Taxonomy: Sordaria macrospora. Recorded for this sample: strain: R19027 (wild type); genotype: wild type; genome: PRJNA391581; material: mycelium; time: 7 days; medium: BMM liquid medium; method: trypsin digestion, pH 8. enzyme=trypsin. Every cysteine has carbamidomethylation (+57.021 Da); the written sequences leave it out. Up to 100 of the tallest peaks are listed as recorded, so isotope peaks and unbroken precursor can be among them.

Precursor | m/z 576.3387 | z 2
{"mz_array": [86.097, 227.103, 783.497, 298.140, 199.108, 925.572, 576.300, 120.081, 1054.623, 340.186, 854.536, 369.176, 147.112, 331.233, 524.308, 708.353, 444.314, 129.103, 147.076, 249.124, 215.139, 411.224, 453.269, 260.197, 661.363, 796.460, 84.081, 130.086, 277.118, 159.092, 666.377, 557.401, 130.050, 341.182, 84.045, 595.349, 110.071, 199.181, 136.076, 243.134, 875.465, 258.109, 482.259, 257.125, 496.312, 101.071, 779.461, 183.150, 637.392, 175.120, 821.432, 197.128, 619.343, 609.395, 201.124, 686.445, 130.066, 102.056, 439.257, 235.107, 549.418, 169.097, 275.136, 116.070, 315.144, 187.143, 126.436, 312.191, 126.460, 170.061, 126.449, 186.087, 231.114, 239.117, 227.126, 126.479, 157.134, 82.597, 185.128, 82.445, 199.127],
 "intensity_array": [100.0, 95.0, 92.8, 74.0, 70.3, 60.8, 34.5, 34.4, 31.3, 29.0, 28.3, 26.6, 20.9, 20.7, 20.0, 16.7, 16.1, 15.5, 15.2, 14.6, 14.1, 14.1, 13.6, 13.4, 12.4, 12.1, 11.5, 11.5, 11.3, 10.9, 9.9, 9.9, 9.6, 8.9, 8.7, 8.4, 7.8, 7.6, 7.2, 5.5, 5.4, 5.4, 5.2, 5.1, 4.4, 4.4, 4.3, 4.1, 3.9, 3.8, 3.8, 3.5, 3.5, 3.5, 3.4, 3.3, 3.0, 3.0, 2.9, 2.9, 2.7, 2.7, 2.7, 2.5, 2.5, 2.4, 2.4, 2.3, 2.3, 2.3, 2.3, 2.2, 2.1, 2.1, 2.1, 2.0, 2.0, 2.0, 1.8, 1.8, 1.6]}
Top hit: PEAAPEIIALK (almost certain)
Mods: none
Elemental formula: C53H90N12O16
Protein match: CENP-V/GFA domain-containing protein (SMACR_06573, A0A8S8ZSD7)
Protein positions: 87-97
Observed mass: 1150.663 Da
Peptide ends: one end was not made by the enzyme
Peak annotations: 84.045 -> imm. E-H2O, 84.081 -> imm. K-NH3, 86.097 -> imm. L/I, 102.056 -> imm. E, 129.103 -> y1-H2O, 130.086 -> y1-NH3, 147.112 -> y1, 157.134 -> int(IA-CO), 169.097 -> int(AP), 185.128 -> int(IA), 199.108 -> a2, 215.139 -> int(EI-CO), 227.103 -> b2, 243.134 -> int(EI), 260.197 -> y2, 298.140 -> b3, 331.233 -> y3, 340.186 -> int(PEI), 341.182 -> a4, 369.176 -> b4, 411.224 -> int(APEI), 444.314 -> y4, 453.269 -> int(PEII), 524.308 -> int(PEIIA), 557.401 -> y5, 637.392 -> int(PEIIAL), 686.445 -> y6, 708.353 -> b7, 783.497 -> y7, 821.432 -> b8, 854.536 -> y8, 925.572 -> y9, 1054.623 -> y10